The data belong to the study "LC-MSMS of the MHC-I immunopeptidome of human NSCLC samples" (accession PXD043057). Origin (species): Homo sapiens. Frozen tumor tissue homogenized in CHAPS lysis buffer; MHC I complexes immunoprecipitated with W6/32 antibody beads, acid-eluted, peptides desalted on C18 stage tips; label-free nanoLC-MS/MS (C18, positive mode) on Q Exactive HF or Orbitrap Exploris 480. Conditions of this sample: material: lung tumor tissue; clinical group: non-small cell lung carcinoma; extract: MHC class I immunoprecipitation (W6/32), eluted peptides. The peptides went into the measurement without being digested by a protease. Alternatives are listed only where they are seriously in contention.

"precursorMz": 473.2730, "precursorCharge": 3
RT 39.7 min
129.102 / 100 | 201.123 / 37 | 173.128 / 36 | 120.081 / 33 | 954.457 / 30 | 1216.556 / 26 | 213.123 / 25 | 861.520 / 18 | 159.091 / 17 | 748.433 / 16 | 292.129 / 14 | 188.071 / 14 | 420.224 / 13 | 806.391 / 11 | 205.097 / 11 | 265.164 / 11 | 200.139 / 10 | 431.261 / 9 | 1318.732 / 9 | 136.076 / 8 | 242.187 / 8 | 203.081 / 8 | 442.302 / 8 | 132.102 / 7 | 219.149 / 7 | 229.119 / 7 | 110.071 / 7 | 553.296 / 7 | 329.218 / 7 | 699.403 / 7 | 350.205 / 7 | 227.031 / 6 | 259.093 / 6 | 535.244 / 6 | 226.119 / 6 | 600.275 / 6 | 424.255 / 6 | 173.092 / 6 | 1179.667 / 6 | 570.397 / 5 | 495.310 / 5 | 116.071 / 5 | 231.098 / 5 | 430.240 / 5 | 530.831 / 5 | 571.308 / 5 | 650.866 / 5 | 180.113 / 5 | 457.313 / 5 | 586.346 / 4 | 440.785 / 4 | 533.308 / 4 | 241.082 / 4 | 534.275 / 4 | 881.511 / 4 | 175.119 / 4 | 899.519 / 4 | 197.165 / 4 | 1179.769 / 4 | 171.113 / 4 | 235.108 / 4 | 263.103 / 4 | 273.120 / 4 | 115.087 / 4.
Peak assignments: [(159.091, "Imm-W"), (201.123, "a2"), (205.097, "y1"), (229.119, "b2"), (292.129, "y2"), (329.218, "int KLS"), (420.224, "y3"), (431.261, "y7++"), (442.302, "int LSKI"), (457.313, "int KLSK"), (495.310, "y8++"), (530.831, "y9++"), (533.308, "y4"), (586.346, "y10-H2O++"), (650.866, "y11-H2O++"), (748.433, "y6"), (861.520, "y7"), (1318.732, "y11")]
Putative IDs:
* VEEAKLSKIKSW - almost certain, 99%
Elemental formula: C65H108N16O19
Theoretical neutral mass: 1416.7977 Da
Matched intensity: 28%
Cleavages seen: 10 of 11
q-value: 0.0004
From protein: Prolyl 4-hydroxylase subunit alpha-2 (P4HA2, O15460)
Position in protein: 50-61
Protein's organism: Homo sapiens
Observed mass: 1416.797 Da